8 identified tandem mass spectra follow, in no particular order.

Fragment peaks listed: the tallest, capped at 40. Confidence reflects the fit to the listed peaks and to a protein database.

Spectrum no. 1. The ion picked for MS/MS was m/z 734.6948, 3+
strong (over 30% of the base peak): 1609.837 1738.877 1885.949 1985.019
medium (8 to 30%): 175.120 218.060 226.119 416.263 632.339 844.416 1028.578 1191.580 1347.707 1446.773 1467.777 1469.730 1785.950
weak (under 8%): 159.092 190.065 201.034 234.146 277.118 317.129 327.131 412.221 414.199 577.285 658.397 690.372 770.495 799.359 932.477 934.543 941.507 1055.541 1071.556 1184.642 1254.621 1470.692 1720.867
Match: AAAAEAAGADIVGSDELIDEVSK
Match confidence: very likely
Runners-up: -
Formula: C92H152N24O38
Cleavages seen: 6 of 22
Identified fragments: 234.15: y2+ | 414.20: b5+ | 577.29: y5+ | 690.37: y6+ | 799.36: b10+ | 1191.58: y11+
Likely co-fragmented peptide: GC(+57.02)VFEYVYLARPDTDIAGR (3+), giving 175.12: y1+ | 218.06: b2+ | 317.13: b3+ | 416.26: y4+ | 632.34: y6+ | 844.42: y8+ | 1071.56: y10+ | 1184.64: y11+ | 1347.71: y12+ | 1446.77: y13+ | 1609.84: y14+ | 1738.88: y15+ | 1885.95: y16+ | 1985.02: y17+

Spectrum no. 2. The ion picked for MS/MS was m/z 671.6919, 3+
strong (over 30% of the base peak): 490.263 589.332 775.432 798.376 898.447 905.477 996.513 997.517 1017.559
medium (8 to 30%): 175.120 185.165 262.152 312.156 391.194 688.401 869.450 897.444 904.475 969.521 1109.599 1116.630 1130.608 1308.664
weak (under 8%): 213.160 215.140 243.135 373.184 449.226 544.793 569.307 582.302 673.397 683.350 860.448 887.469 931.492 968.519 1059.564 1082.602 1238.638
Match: TDRPVNDVVIESVVVESR
Match confidence: near certain
Runners-up: -
Formula: C85H145N25O31
Cleavages seen: 14 of 17
Identified fragments: 175.12: y1+ | 185.17: int. VI-CO | 213.16: int. VI | 215.14: int. IE-CO | 243.14: int. IE | 262.15: y2+ | 373.18: b3+ | 391.19: y3+ | 449.23: b8++ | 490.26: y4+ | 569.31: b5+ | 589.33: y5+ | 683.35: b6+ | 688.40: y6+ | 775.43: y7+ | 798.38: b7+ | 869.45: a8+ | 897.44: b8+ | 904.48: y8+ | 968.52: a9+ | 996.51: b9+ | 1017.56: y9+ | 1109.60: b10+ | 1116.63: y10+ | 1238.64: b11+

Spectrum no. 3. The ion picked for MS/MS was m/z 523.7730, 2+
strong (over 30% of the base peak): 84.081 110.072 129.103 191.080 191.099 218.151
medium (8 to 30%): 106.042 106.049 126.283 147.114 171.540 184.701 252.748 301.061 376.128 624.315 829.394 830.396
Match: LTAHHGPDAK
Match confidence: very likely
Runners-up: -
Formula: C45H71N15O14
Cleavages seen: 3 of 9
Identified fragments: 84.08: imm(K-NH3) | 110.07: imm(H) | 129.10: y1-H2O+ | 147.11: y1+ | 218.15: y2+ | 624.32: y6+ | 829.39: b8+ | 830.40: b8+ 13C

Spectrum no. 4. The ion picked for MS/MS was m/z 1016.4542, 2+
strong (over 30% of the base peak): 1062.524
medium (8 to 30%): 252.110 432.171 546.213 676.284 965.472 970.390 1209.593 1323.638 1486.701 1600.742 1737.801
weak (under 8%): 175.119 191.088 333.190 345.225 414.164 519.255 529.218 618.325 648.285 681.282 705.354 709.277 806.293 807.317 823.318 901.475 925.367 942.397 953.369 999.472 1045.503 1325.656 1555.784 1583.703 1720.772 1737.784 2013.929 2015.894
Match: YMHNYNFPPYSVGETGR
Match confidence: near certain
Runners-up: -
Formula: C92H126N24O27S
Cleavages seen: 12 of 16
Identified fragments: 175.12: y1+ | 252.11: int. HN | 333.19: y3+ | 414.16: b3-H2O+ | 432.17: b3+ | 519.26: y5+ | 529.22: int. HNYN | 546.21: b4+ | 618.33: y6+ | 681.28: a5+ | 705.35: y7+ | 709.28: b5+ | 806.29: b6-NH3+ | 823.32: b6+ | 942.40: a7+ | 953.37: b7-NH3+ | 965.47: y9+ | 970.39: b7+ | 1045.50: y10-NH3+ | 1062.52: y10+ | 1209.59: y11+ | 1323.64: y12+ | 1486.70: y13+ | 1583.70: y14-NH3+ | 1600.74: y14+ | 1720.77: y15-NH3+ | 1737.80: y15+

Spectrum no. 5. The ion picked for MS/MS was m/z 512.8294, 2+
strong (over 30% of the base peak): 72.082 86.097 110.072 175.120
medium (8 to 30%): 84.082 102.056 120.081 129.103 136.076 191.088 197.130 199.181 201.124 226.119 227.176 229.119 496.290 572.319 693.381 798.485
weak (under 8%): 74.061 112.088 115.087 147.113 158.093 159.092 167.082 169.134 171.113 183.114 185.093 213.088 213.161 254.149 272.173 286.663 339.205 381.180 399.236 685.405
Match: LIILPQATR
Match confidence: very likely
Runners-up: -
Formula: C47H85N13O12
Cleavages seen: 4 of 8
Identified fragments: 74.06: imm(T) | 86.10: imm(L/I) | 112.09: imm(R-NH3) | 158.09: y1-NH3+ | 175.12: y1+ | 199.18: a2+ | 226.12: int. PQ | 227.18: b2+ | 286.66: y5++ | 339.21: int. LPQ | 572.32: y5+ | 685.41: y6+ | 798.49: y7+

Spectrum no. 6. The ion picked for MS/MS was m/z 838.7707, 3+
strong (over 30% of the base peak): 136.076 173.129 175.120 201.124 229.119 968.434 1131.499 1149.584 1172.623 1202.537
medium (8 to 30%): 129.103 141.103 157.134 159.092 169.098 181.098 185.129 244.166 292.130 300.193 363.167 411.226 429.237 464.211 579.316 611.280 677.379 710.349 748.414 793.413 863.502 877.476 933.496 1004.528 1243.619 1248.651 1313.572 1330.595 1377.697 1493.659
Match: EVLLHTAVYC(+57.02)GVPAANAAFGVAQR
Match confidence: very likely
Runners-up: -
Formula: C112H176N32O32S
Cleavages seen: 9 of 23
Identified fragments: 136.08: imm(Y) | 175.12: y1+ | 201.12: a2+ | 229.12: b2+ | 677.38: y6+ | 748.41: y7+ | 863.50: b8+ | 933.50: y9+ | 1004.53: y10+ | 1172.62: y12+ | 1243.62: b11+

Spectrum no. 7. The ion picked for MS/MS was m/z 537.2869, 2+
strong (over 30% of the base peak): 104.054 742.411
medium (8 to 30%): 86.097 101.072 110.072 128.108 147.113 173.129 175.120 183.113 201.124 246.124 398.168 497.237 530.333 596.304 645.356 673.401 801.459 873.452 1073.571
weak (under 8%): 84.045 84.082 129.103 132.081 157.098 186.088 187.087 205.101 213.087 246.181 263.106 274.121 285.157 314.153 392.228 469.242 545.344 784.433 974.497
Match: VTMPDGQVVK
Match confidence: near certain
Runners-up: -
Formula: C46H80N12O15S
Cleavages seen: 7 of 9
Identified fragments: 84.05: imm(Q-NH3) | 84.08: imm(K-NH3) | 101.07: imm(Q) | 104.05: imm(M) | 129.10: y1-H2O+ | 147.11: y1+ | 173.13: a2+ | 183.11: b2-H2O+ | 186.09: int. GQ | 201.12: b2+ | 213.09: int. PD | 246.18: y2+ | 285.16: int. GQV | 314.15: b3-H2O+ | 398.17: int. PDGQ | 497.24: int. PDGQV | 530.33: y5+ | 596.30: int. PDGQVV | 645.36: y6+ | 742.41: y7+ | 873.45: y8+ | 974.50: y9+ | 1073.57: prec+

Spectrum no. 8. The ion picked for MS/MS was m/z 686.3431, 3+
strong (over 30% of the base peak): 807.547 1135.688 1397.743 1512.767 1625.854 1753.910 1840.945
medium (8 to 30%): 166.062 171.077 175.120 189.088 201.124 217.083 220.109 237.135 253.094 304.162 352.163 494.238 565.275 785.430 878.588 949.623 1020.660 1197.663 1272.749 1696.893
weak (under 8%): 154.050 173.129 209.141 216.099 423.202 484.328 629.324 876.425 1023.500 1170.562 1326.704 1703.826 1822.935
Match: SESGALDAELLADRPVEER
Match confidence: near certain
Runners-up: -
Formula: C85H141N25O34
Cleavages seen: 12 of 18
Identified fragments: 175.12: y1+ | 189.09: a2+ | 216.10: int. SGA | 217.08: b2+ | 304.16: y2+ | 629.32: y5+ | 785.43: y6+ | 1197.66: y10+ | 1326.70: y11+ | 1397.74: y12+ | 1512.77: y13+ | 1625.85: y14+ | 1696.89: y15+ | 1753.91: y16+ | 1822.94: y17-H2O+ | 1840.95: y17+

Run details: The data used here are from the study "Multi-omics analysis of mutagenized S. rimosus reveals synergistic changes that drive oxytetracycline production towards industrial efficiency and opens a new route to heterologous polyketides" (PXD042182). The sample is from Streptomyces rimosus subsp. rimosus. Protease used: trypsin. The experiment used Q Exactive HF as its mass spectrometer. Fragment m/z values are singly charged equivalents where a charge could be assigned, and as recorded otherwise.